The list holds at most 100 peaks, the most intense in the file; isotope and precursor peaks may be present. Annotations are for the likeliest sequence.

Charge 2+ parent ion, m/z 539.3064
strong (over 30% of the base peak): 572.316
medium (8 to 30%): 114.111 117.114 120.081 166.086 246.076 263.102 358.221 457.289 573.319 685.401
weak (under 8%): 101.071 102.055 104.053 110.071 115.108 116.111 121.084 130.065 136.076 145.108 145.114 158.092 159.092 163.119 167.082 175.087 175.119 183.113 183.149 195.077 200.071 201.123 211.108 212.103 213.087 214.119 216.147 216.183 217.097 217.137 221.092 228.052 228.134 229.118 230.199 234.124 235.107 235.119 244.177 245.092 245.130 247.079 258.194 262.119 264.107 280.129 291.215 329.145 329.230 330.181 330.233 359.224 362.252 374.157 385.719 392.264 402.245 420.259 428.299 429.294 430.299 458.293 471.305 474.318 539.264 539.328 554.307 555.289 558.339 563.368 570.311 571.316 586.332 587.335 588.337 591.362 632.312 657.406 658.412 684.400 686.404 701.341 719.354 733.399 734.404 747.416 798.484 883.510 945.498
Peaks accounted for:
y_1 +F	166.086
y_2 +N	280.129
b_1 +(itraq4)-V	244.177
b_2 +N	358.221
b_3 +V	457.289
b_4 +D	572.316
b_5 +I	685.401
b_6 +I	798.484
y_2-H2O	262.119
y_2-NH3	263.102
b_4-H2O	554.307
b_4-NH3	555.289
a_1	216.183
a_3	429.294
a_5	657.406
int. DI-CO	201.123
int. NV	214.119
int. IN	228.134
int. DI	229.118
int. NVD	329.145
immonium F	120.081
whole tag	145.108
reporter ion	114.111
reporter ion	115.108
reporter ion	116.111
reporter ion	117.114
immonium F 13C	121.084
y_2-NH3 13C	264.107
b_2 13C	359.224
a_3 13C	430.299
b_3 13C	458.293
b_4 13C	573.319
a_5 13C	658.412
b_5 13C	686.404
Peptide matches: {"(itraq4)-VNVDIINF": 0.99}
Elemental formula: C47[13C]3H80N11[15N]O14
Calculated monoisotopic mass: 1076.5988 Da
Error: -0.5 ppm
Intensity explained: 71%
Cleavages seen: 7 of 7
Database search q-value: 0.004
Protein: 26S proteasome non-ATPase regulatory subunit 4 (Psmd4, O35226)
Taxon: Mus musculus
Measured neutral mass: 1076.598 Da

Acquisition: The sample under study is from Mus musculus. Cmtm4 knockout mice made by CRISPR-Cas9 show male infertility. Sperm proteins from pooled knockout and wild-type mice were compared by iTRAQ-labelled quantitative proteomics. Sample conditions: material: sperm; itraq mix: Cmtm4 knockout and wild type. Proteins were cut into peptides with trypsin. Mass spectrometer used: Q Exactive.